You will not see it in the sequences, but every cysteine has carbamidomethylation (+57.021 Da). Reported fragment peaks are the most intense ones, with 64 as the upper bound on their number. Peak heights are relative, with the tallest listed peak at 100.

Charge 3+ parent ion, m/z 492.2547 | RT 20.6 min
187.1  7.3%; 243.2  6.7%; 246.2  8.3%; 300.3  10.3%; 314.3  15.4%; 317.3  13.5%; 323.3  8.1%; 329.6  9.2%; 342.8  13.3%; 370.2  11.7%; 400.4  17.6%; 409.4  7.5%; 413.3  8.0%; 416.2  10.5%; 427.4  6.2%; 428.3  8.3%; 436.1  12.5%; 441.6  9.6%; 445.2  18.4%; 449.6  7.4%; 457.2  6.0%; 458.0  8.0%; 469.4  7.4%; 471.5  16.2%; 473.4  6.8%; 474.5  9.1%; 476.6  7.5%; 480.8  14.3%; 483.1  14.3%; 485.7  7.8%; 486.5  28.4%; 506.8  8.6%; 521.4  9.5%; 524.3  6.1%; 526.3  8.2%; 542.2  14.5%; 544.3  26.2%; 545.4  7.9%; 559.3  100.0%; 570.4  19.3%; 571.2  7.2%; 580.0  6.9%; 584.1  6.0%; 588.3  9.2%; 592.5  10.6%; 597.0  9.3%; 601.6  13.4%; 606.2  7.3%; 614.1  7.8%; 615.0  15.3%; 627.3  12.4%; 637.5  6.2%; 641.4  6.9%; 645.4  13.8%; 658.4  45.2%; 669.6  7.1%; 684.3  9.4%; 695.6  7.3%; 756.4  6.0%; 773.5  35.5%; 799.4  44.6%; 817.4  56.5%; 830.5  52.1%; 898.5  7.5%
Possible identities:
1. TKGEAGTGDVNQAVK	99%
Modified residues: none
Molecular formula: C60H103N19O24
Monoisotopic mass: 1473.7423 Da
Mass error: -0.0 ppm
Cleavages seen: 9 of 14
Peak annotations:
187.1  7.3% = unknown; 243.2  6.7% = unknown; 246.2  8.3% = y2; 300.3  10.3% = y3-NH3; 314.3  15.4% = b7-H2O++; 317.3  13.5% = y3; 323.3  8.1% = b7++; 329.6  9.2% = unknown; 342.8  13.3% = b8-H2O++; 370.2  11.7% = unknown; 400.4  17.6% = b9-H2O++; 409.4  7.5% = b9++; 413.3  8.0% = unknown; 416.2  10.5% = b4; 427.4  6.2% = unknown; 428.3  8.3% = unknown; 436.1  12.5% = unknown; 441.6  9.6% = unknown; 445.2  18.4% = y4; 449.6  7.4% = unknown; 457.2  6.0% = y9-H2O++; 458.0  8.0% = unknown; 469.4  7.4% = unknown; 471.5  16.2% = unknown; 473.4  6.8% = unknown; 474.5  9.1% = unknown; 476.6  7.5% = unknown; 480.8  14.3% = unknown; 483.1  14.3% = unknown; 485.7  7.8% = unknown; 486.5  28.4% = unknown; 506.8  8.6% = b11-H2O++; 521.4  9.5% = y11-H2O++; 524.3  6.1% = unknown; 526.3  8.2% = b6-H2O; 542.2  14.5% = unknown; 544.3  26.2% = b6; 545.4  7.9% = b6 isotope; 559.3  100.0% = y5; 570.4  19.3% = unknown; 571.2  7.2% = unknown; 580.0  6.9% = b12++; 584.1  6.0% = unknown; 588.3  9.2% = unknown; 592.5  10.6% = unknown; 597.0  9.3% = unknown; 601.6  13.4% = unknown; 606.2  7.3% = unknown; 614.1  7.8% = unknown; 615.0  15.3% = unknown; 627.3  12.4% = b7-H2O; 637.5  6.2% = unknown; 641.4  6.9% = y6-NH3; 645.4  13.8% = b7; 658.4  45.2% = y6; 669.6  7.1% = unknown; 684.3  9.4% = b8-H2O; 695.6  7.3% = unknown; 756.4  6.0% = y7-NH3; 773.5  35.5% = y7; 799.4  44.6% = b9-H2O; 817.4  56.5% = b9; 830.5  52.1% = y8; 898.5  7.5% = b10-H2O

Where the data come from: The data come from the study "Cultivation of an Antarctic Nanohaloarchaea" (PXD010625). Experimental condition: run type: fraction series; organism: Candidatus Nanohaloarchaeum antarcticus with Halorubrum lacusprofundi (enrichment co-culture); material: cells (whole cell protein extract); extract: SDS-PAGE gel slice, in-gel trypsin digest; fraction: gel slice below 52 kDa. Protein digestion was performed with trypsin. Data acquired on Orbitrap Fusion Lumos. MS2 resolution: low (0.5 m/z tolerance).